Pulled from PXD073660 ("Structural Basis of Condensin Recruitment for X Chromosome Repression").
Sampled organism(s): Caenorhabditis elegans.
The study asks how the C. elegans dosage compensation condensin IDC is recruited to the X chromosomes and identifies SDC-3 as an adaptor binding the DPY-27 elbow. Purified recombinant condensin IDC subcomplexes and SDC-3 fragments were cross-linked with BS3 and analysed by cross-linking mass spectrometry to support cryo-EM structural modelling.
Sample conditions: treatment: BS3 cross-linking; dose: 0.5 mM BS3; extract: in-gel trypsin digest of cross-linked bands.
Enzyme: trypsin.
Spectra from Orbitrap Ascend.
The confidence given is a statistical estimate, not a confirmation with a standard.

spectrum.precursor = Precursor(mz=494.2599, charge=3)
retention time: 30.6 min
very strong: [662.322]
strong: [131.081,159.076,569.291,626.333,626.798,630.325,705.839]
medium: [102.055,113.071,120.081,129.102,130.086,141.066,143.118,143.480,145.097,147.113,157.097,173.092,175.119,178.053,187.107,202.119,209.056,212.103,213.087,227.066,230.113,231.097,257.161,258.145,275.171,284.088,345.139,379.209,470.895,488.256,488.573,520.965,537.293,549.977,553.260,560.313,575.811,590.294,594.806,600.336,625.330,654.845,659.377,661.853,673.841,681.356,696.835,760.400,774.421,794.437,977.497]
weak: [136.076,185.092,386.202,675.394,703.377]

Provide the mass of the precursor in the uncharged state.
Neutral mass = 3 × (m/z − 1.00728) = 1479.758 Da.

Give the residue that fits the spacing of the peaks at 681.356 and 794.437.
Difference 113.081, in line with leucine or isoleucine (L/I) (residue mass 113.084).

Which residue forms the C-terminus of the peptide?
Lysine [K].

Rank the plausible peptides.
(cam)-TATENLIKYDQK (prob. 85%)

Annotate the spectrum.
ion	m/z
immonium E	102.055
y1-H2O	129.102
y1-NH3	130.086
a1	131.081
immonium Y	136.076
y1	147.113
b1	159.076
a2	202.119
b2-H2O	212.103
b2	230.113
y2-H2O	257.161
y2-NH3	258.145
y2	275.171
int(TEN)	345.139
precursor-H2O^3	488.256
y4	553.260
y9^2	575.811
y10^2	626.333
y11^2	661.853
y5	681.356
y6	794.437